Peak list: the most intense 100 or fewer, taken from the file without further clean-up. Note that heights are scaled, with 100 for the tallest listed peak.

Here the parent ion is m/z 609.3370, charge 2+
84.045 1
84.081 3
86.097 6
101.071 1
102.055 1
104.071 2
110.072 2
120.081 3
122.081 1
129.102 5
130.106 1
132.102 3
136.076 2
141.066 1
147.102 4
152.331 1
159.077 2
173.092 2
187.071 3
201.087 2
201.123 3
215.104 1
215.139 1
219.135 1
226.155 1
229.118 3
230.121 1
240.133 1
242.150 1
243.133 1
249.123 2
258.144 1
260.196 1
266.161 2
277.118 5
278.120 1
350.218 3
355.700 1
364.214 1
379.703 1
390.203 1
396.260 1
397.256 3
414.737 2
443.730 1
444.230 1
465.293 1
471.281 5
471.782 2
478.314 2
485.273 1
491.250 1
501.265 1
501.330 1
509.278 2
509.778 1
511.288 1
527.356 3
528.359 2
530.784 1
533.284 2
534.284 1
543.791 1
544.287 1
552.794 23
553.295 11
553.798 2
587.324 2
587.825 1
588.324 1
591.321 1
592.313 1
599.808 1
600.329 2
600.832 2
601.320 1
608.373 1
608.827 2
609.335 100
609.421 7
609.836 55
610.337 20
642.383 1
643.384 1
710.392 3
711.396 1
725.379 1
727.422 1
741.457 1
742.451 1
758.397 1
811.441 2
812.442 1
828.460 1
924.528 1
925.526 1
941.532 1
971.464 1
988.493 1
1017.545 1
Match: FEITPEGRRI (near certain)
Modified residues: none; Elemental formula: C54H88N16O16; Monoisotopic mass: 1216.6564 Da; Precursor mass error: +2.5 ppm; Explained intensity: 63%; Protein match: U6 snRNA-associated Sm-like protein LSm5 (LSM5, Q9Y4Y9); Position in protein: 57-66; Precursor neutral mass: 1216.659 Da; Order taken from the database: F1-E2, P5-E6, G7-R9
Assigned peaks:
- y1, 132.102
- y4, 501.330
- y6, 727.422
- y6²⁺, 364.214
- y7²⁺, 414.737
- y8²⁺, 471.281
- b2, 277.118
- b3, 390.203
- b4, 491.250
- b9²⁺, 543.791
- y6-NH3, 710.392
- y6-NH3²⁺, 355.700
- y7-NH3, 811.441
- y8-NH3, 924.528
- a2, 249.123
- precursor-H2O²⁺, 600.329
- precursor²⁺, 609.335
- immonium E-H2O, 84.045
- immonium L/I, 86.097
- immonium E, 102.055
- immonium F, 120.081
- b2 isotope, 278.120
- y8²⁺ isotope, 471.782
- precursor-H2O²⁺ isotope, 600.832
- precursor²⁺ isotope, 609.836
- precursor²⁺ 2nd isotope, 610.337
- y6-NH3 isotope, 711.396
- y7-NH3 isotope, 812.442
- y8-NH3 isotope, 925.526

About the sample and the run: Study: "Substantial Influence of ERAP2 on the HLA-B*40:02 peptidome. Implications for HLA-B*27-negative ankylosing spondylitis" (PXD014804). The sample was taken from Homo sapiens. Sample conditions: strain: HMy2.C1R transfected with HLA-B*40:02; material: B lymphoblastoid cells; extract: HLA class I-bound peptides (W6/32 immunoaffinity, acid elution). No protease step here; the peptides were measured undigested. Fragmentation was carried out by HCD, with Q Exactive as the instrument.